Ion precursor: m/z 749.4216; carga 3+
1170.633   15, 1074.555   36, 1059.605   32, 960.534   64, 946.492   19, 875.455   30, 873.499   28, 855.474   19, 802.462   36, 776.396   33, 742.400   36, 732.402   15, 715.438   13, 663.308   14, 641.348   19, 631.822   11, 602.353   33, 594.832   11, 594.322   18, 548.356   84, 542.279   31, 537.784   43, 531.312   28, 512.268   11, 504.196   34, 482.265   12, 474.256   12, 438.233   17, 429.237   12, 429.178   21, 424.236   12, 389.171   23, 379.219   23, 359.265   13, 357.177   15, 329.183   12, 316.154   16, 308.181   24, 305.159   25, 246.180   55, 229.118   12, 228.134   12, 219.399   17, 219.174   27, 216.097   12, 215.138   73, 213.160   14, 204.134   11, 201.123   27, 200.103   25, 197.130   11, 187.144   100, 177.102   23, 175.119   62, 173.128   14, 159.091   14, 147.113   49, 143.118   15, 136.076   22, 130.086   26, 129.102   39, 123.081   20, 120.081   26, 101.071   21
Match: (+57.02)-FTNKDIVAQIVSASIAGDIVK, 0.45; else FTNK(+57.02)DIVAQIVSASIAGDIVK, 0.15; else FTNKD(+57.02)IVAQIVSASIAGDIVK, 0.10; else another sequence or form, 0.30
Identified fragments (best match):
101.071,imm Q
120.081,imm F
129.102,y(1)-H2O
130.086,y(1)-NH3
147.113,y(1)
177.102,a(1)
246.180,y(2)
329.183,int(SIAG)
357.177,int(IAGD)
359.265,y(3)
429.237,b(7)-H2O(2+)
438.233,b(7)(2+)
531.312,y(5)
537.784,b(9)(2+)
594.322,b(10)(2+)
602.353,y(6)
663.308,b(5)
715.438,y(7)
776.396,b(6)
802.462,y(8)
873.499,y(9)
875.455,b(7)
946.492,b(8)
960.534,y(10)
1059.605,y(11)
1074.555,b(9)
1170.633,b(10)-NH3

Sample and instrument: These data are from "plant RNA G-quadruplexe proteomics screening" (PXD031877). Organism(s): Arabidopsis thaliana. Recorded for this sample: material: 7-day-old seedling lysate. Proteolytic enzyme: trypsin. Measured on Q Exactive HF-X.